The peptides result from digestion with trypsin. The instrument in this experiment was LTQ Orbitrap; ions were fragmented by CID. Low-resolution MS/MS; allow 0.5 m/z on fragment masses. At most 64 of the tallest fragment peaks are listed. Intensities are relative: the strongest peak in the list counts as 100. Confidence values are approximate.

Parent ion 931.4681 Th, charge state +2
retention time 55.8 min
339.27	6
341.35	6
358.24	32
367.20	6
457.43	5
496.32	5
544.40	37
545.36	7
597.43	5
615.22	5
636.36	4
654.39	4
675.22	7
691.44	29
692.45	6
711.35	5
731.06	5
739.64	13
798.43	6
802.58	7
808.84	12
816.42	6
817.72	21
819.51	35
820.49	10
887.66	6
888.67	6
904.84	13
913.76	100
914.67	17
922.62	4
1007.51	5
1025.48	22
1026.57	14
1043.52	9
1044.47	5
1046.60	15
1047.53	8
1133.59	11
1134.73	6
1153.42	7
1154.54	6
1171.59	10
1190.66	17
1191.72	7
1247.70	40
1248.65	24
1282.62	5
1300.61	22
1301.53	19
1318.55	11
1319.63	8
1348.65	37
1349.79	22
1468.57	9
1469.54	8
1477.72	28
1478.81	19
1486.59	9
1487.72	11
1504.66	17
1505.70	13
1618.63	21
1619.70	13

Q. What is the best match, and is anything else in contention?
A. EVGVETGGSNIQFSVNPK
Posterior probability: 99%

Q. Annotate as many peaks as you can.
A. 358.24 -> y3, 457.43 -> y4, 544.40 -> y5, 691.44 -> y6, 819.51 -> y7, 1046.60 -> y9, 1133.59 -> y10, 1190.66 -> y11, 1247.70 -> y12, 1348.65 -> y13, 1477.72 -> y14, 739.64 -> y14++, 817.72 -> y16++, 816.42 -> b9, 1043.52 -> b11, 1171.59 -> b12, 1318.55 -> b13, 1504.66 -> b15, 341.35 -> y3-NH3, 802.58 -> y7-NH3, 367.20 -> b4-H2O, 496.32 -> b5-H2O, 597.43 -> b6-H2O, 654.39 -> b7-H2O, 711.35 -> b8-H2O, 798.43 -> b9-H2O, 1025.48 -> b11-H2O, 1300.61 -> b13-H2O, 1487.72 -> b15-NH3, 922.62 -> precursor-H2O++, 545.36 -> y5 iso1, 692.45 -> y6 iso1, 820.49 -> y7 iso1, 1026.57 -> b11-H2O iso1, 1044.47 -> b11 iso1, 1047.53 -> y9 iso1, 1134.73 -> y10 iso1, 1191.72 -> y11 iso1, 1248.65 -> y12 iso1, 1301.53 -> b13-H2O iso1, 1319.63 -> b13 iso1, 1349.79 -> y13 iso1, 1478.81 -> y14 iso1, 1505.70 -> b15 iso1

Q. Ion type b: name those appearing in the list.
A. b9, b11, b12, b13 and b15.